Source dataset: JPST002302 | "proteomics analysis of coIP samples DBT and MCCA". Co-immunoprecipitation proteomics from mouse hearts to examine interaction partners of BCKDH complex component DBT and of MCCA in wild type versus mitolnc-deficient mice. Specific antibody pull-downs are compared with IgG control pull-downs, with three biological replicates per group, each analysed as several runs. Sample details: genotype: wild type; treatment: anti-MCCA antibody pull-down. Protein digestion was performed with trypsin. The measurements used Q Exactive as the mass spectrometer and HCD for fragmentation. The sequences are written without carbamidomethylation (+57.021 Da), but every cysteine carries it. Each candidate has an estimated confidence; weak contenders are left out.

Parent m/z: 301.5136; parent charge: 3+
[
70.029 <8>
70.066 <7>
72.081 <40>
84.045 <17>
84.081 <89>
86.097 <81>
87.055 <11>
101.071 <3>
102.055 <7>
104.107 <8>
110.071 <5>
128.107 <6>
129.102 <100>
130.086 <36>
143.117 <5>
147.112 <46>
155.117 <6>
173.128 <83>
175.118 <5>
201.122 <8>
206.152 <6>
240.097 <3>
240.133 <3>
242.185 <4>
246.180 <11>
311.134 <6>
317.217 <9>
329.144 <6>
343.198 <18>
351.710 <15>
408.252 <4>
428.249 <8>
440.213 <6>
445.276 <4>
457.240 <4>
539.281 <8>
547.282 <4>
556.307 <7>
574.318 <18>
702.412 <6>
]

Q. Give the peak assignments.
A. 129.102 is y(1)-18, 84.081 is Imm-K-17, 173.128 is a(2), 86.097 is Imm-L/I, 147.112 is y(1), 72.081 is Imm-V, 130.086 is y(1)-17, 574.318 is y(5), 343.198 is y(6)-17^2, 84.045 is Imm-E-18, 351.710 is y(6)^2, 246.180 is y(2), 317.217 is y(3), 428.249 is y(4)-17, 201.122 is b(2), 102.055 is Imm-E, 556.307 is y(5)-18, 311.134 is internal-EQA-18, 329.144 is internal-EQA, 702.412 is y(6), 457.240 is internal-KEQA, 242.185 is internal-LK, 445.276 is y(4), 408.252 is y(7)^2, 101.071 is Imm-Q

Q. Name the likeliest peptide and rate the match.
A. SLKEQAVK (firm, 99%)

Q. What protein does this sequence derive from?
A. Desmoplakin (Dsp, E9Q557), residues 1616 to 1623.